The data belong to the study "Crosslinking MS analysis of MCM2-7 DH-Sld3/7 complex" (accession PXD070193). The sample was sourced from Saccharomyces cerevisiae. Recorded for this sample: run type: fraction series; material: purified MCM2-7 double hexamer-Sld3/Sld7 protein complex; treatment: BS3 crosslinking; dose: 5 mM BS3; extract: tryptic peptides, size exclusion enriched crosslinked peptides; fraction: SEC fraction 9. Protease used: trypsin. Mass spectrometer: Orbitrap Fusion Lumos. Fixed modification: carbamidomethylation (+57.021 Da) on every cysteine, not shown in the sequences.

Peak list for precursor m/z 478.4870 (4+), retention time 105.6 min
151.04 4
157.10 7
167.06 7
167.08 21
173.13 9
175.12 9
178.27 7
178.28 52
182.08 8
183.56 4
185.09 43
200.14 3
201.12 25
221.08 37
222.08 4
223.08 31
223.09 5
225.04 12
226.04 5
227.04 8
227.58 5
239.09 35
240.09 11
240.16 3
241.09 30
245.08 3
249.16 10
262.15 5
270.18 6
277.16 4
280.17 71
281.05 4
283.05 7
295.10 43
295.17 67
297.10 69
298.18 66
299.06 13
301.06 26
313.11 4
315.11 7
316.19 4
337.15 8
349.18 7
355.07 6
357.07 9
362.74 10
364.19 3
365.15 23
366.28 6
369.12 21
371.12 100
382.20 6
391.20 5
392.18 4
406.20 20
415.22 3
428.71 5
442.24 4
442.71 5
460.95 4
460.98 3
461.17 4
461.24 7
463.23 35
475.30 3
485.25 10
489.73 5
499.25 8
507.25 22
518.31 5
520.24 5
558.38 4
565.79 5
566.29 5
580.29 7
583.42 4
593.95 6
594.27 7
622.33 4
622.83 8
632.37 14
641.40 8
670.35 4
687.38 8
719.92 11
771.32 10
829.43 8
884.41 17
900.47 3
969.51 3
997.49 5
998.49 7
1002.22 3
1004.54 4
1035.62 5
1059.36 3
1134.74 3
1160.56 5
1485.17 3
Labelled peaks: {"y1": 175.12, "a2": 249.16, "y2": 262.15, "b2": 277.16, "y3": 349.18, "b3": 391.20, "y4": 406.20, "y5": 507.25, "b6": 771.32, "b7": 884.41, "b8": 997.49, "b9": 1160.56}
Plausible peptides:
* IYNELNLLYIMTGSSR, carrying an aluminium ion in place of three protons (+23.958 Da) at an undetermined site (confidence 40%)
Observed mass: 1909.919 Da